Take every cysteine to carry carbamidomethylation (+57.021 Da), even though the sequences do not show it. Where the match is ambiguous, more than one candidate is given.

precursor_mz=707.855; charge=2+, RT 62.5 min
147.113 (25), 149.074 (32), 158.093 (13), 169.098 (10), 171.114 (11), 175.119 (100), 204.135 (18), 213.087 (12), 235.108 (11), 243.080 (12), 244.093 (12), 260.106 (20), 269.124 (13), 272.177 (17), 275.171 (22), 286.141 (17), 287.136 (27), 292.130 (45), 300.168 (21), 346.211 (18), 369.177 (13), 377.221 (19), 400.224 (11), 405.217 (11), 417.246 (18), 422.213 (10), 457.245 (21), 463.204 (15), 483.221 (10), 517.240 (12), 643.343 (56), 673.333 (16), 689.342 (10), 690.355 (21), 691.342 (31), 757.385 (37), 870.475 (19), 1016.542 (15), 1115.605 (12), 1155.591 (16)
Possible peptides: none found
Measured neutral mass: 1413.695 Da

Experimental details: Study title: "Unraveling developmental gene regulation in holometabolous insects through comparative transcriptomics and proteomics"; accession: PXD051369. Sampled organism(s): Bombyx mori. Experimental condition: material: whole animal; time: pupa, day 3 post-pupation; stage: pupa. Protein digestion was performed with trypsin. The fragmentation method was HCD, and the measurements were made on Orbitrap Exploris 480.